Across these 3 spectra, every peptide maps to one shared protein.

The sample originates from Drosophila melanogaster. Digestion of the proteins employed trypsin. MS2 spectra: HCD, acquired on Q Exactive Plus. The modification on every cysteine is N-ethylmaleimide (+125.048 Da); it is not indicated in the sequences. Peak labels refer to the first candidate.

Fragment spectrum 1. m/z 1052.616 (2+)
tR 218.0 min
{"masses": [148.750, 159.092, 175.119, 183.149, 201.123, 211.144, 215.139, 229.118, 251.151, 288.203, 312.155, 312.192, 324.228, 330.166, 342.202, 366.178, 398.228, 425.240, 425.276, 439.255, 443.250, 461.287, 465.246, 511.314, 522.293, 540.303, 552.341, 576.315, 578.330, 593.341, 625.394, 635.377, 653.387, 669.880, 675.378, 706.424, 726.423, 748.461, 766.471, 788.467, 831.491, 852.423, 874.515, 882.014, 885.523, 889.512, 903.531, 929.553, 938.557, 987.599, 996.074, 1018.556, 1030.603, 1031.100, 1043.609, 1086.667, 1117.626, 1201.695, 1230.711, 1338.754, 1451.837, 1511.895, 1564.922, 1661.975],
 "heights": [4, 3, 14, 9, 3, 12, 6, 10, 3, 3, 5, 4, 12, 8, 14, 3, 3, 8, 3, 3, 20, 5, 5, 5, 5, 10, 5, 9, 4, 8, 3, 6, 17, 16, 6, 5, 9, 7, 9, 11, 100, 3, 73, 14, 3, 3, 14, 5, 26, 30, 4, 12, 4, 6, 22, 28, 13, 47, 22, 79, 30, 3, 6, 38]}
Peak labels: y1 +R 175.119 | y2 +L 288.203 | y5 +GTF 593.341 | y6 +L 706.424 | y8 +PA 874.515 | y9 +L 987.599 | y10 +V 1086.667 | y11 +D 1201.695 | y12 +H 1338.754 | y12^2+ 669.880 | y13 +L 1451.837 | y13^2+ 726.423 | y14 +I 1564.922 | y15 +P 1661.975 | y15^2+ 831.491 | y16^2+ +T 882.014 | y17^2+ +L 938.557 | y18^2+ +D 996.074 | b2 +ID 229.118 | b3 +L 342.202 | b4 +T 443.250 | b5 +P 540.303 | b6 +I 653.387 | b7 +L 766.471 | b8 +H 903.531 | b9 +D 1018.556 | b10 +V 1117.626 | b11 +L 1230.711 | b14 +PAL 1511.895 | y5-NH3 576.315 | y17-H2O^2+ 929.553 | b4-H2O 425.240 | b5-H2O 522.293 | b6-H2O 635.377 | b7-H2O 748.461 | b8-H2O 885.523 | a2 201.123 | a6 625.394 | prec-H2O^2+ 1043.609 | internal PI-CO 183.149 | internal PI 211.144 | internal LT 215.139 | internal LH 251.151 | internal DLT-H2O 312.155 | internal LTP 312.192 | internal PIL 324.228 | internal DLT 330.166 | internal LHD 366.178 | internal LTPI 425.276 | internal PILH 461.287 | internal LHDV 465.246
Rank 1: IDLTPILHDVLPALGTFLR [high, 99%]

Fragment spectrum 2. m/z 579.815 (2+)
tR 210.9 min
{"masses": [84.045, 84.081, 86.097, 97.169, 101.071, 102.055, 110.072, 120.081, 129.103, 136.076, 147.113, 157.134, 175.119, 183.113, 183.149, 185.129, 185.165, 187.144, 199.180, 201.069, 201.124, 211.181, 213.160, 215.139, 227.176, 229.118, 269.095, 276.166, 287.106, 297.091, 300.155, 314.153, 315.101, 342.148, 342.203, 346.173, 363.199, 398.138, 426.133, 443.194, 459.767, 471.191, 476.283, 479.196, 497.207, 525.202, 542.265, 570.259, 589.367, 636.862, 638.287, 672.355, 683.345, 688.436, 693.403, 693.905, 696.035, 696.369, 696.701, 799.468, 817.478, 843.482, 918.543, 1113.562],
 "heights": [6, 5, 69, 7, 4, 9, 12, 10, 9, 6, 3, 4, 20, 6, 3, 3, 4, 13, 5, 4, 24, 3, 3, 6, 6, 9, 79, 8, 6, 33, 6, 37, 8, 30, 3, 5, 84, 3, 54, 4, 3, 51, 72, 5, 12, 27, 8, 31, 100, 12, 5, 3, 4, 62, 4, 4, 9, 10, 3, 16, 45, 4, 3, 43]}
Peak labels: y1 +R 175.119 | y2 +T 276.166 | y3 +S 363.199 | y4 +I 476.283 | y5 +L 589.367 | y6 +V 688.436 | y7 +E 817.478 | b2 +CL 342.148 | b3 +E 471.191 | b4 +V 570.259 | b5 +L 683.345 | y3-NH3 346.173 | y7-H2O 799.468 | a1 201.069 | a2 314.153 | a3 443.194 | a4 542.265 | internal IS-H2O 183.113 | internal VL-CO 185.165 | internal LI-CO 199.180 | internal IS 201.124 | internal VL 213.160 | internal LI 227.176 | internal EV 229.118 | internal LEV 342.203 | immonium E-H2O 84.045 | immonium L/I 86.097 | immonium E 102.055
Rank 1: CLEVLISTR [high, 99%]

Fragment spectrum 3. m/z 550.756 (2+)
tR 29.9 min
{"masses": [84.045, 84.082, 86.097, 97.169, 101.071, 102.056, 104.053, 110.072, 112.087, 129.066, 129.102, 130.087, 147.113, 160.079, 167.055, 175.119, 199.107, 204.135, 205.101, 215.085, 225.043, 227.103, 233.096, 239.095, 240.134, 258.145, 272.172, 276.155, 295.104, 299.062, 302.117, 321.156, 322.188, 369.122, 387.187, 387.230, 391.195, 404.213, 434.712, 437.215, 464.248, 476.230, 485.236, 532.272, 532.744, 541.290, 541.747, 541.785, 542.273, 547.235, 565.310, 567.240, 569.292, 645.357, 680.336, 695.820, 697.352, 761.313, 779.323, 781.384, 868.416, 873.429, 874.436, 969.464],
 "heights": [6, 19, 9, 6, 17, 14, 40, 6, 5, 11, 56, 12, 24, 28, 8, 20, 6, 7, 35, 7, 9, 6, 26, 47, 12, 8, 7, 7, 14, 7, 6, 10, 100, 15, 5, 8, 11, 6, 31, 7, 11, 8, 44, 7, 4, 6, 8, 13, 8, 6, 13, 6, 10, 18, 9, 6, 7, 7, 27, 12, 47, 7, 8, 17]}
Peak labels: y1 +R 175.119 | y2 +F 322.188 | y3 +D 437.215 | y4 +K 565.310 | y5 +D 680.336 | y6 +T 781.384 | y6^2+ 391.195 | y7 +S 868.416 | y7^2+ 434.712 | y8 +T 969.464 | y8^2+ 485.236 | b2 +MT 233.096 | b7 779.323 | y8-H2O^2+ 476.230 | b2-H2O 215.085 | b3-H2O 302.117 | b7-H2O 761.313 | a2 205.101 | prec-H2O^2+ 541.747 | immonium K-NH3 84.082 | immonium M 104.053 | immonium R-NH3 112.087
Rank 1: MTSTDKDFR [high, 99%]

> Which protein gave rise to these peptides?
Cullin-associated NEDD8-dissociated protein 1 (Cand1, Q9VKY2).

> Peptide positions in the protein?
MTSTDKDFR (16-24), CLEVLISTR (352-360), IDLTPILHDVLPALGTFLR (641-659).

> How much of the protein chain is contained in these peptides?
The peptides cover 37 of the 1248 residues, i.e. 3%.